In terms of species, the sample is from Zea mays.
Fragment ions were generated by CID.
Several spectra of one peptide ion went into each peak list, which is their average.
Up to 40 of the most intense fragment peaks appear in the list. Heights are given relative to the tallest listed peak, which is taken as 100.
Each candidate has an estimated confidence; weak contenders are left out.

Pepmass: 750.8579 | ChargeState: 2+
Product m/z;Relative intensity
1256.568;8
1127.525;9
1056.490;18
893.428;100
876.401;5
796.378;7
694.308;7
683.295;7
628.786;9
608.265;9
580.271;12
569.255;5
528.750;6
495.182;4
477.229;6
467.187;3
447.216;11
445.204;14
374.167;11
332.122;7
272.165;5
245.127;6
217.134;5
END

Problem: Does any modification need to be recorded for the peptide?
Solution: Modified: yes (carbamidomethylation on C9).

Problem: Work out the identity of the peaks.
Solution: y2 +PR at 272.17, y4 +C(cam)H at 569.26, y5 +N at 683.30, y6 +L at 796.38, y7 +P at 893.43, y7(2+) at 447.22, y8 +Y at 1056.49, y8(2+) at 528.75, y9 +A at 1127.53, y10 +E at 1256.57, y10(2+) at 628.79, y11(2+) +M at 694.31, b2 +LM at 245.13, b3 +E at 374.17, b4 +A at 445.20, b5 +Y at 608.27, y7-NH3 at 876.40, a2 at 217.13, a5 at 580.27, internal-MEA at 332.12, internal-MEAY at 495.18

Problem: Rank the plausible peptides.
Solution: LMEAYPLNC(cam)HPR, 99%

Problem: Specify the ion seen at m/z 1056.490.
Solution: m/z: 1056.490 | Ion: y8 | Description: the last 8 residues (YPLNCHPR), charge 1+

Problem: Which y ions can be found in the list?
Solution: y2, y4, y5, y6, y7, y8, y9, y10 and y11.

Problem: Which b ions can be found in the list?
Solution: b2, b3, b4 and b5.

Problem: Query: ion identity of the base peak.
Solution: That's y7 at m/z 893.428, in other words the last 7 residues (PLNCHPR), charge 1+.